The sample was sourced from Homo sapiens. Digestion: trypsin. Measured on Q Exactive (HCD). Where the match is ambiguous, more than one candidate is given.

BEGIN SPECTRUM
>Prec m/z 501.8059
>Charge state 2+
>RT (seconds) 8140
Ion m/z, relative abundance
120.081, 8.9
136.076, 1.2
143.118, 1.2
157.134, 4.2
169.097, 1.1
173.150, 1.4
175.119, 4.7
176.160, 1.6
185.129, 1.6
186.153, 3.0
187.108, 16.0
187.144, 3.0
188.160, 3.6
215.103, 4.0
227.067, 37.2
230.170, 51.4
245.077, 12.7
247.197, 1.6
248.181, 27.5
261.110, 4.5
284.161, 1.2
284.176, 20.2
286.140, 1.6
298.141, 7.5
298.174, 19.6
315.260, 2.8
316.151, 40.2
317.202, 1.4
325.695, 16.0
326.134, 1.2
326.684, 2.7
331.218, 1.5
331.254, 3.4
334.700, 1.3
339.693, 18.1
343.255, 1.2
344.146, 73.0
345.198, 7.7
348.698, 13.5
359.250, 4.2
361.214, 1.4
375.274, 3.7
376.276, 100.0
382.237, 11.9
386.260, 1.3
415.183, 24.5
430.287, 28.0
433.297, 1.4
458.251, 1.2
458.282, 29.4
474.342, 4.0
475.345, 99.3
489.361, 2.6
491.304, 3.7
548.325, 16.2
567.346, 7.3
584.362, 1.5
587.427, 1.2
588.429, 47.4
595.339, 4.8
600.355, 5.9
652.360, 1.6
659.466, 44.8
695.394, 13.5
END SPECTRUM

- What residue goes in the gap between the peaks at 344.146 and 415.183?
  The peaks are 71.037 apart, matching alanine (A) with residue mass 71.037.

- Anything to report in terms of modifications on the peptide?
  Yes, the peptide carries acetylation on the N-terminus and a TMT 6/10/11-plex tag on K7.

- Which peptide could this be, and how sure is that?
  * (ac)-SDVAIVK(tmt) 99%

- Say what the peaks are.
  157.134 = int. AI-CO, 185.129 = int. AI, 187.108 = int. DV-CO, 215.103 = int. DV, 227.067 = b2-H2O, 230.170 = cleaved tag, 245.077 = b2, 286.140 = int. DVA, 316.151 = a3, 326.134 = b3-H2O, 344.146 = b3, 359.250 = y1-NH3, 376.276 = y1, 415.183 = b4, 475.345 = y2, 588.429 = y3, 659.466 = y4

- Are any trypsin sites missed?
  Missed cleavages: none.

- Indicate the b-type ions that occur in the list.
  b2, b3 and b4.

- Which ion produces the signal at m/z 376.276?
  The m/z 376.276 peak is y1, meaning the last residue (K), charge 1+.